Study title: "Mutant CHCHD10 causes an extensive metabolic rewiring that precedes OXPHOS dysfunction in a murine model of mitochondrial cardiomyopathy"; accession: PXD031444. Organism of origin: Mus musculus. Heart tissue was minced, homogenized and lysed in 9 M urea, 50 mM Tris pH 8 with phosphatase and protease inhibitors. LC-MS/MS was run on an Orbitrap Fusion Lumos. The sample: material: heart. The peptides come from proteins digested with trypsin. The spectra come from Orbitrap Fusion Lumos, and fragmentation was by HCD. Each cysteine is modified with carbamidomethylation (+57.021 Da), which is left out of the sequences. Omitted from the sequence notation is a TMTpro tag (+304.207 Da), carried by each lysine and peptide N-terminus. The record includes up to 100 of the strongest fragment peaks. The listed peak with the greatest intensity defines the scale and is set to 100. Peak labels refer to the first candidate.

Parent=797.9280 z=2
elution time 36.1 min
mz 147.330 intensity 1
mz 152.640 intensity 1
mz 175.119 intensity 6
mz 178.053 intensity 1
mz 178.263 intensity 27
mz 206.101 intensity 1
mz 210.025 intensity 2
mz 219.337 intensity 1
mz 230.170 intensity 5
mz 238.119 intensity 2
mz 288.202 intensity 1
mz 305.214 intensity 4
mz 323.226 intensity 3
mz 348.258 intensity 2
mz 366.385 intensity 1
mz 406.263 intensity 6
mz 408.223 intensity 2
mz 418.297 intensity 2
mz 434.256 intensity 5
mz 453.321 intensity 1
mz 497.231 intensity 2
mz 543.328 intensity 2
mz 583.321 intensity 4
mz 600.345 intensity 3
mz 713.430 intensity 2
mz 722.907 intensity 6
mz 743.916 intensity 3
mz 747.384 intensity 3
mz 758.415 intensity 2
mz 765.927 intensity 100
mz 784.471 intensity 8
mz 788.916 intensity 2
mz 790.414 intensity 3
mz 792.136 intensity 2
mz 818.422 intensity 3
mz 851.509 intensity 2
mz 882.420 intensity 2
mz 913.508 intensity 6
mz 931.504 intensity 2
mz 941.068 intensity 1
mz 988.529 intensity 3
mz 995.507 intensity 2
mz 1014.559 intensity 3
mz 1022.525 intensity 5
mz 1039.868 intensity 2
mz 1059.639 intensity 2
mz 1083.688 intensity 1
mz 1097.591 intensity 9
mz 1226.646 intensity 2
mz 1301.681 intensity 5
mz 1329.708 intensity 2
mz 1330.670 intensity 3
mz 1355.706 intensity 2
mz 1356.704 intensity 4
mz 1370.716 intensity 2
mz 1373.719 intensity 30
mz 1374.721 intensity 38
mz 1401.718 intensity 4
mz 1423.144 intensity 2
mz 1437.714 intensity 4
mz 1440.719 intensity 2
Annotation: 175.119 (y1 +R) | 288.202 (y2 +I) | 543.328 (y5 +PGT) | 600.345 (y6 +G) | 713.430 (y7 +L) | 784.471 (y8 +A) | 913.508 (y9 +E) | 1014.559 (y10 +T) | 434.256 (b1 +E) | 882.420 (b5) | 995.507 (b6 +L) | 583.321 (y6-NH3) | 1097.591 (y11-CH4SO) | 747.384 (b4-CH4SO) | 818.422 (b5-CH4SO) | 931.504 (b6-CH4SO) | 988.529 (b7-CH4SO) | 406.263 (a1) | 765.927 (prec-CH4SO++) | 788.916 (prec-H2O++) | 305.214 (intact tag)
Best candidate: EM[Oxidation]TEALGPGTIR
Chance of being right: 90%
Calculated mass: 1593.8357 Da | Precursor error: +3.6 ppm | Backbone bonds with an ion: 9 of 11 | Source protein: Major vault protein (Mvp, Q9EQK5) | Species: Mus musculus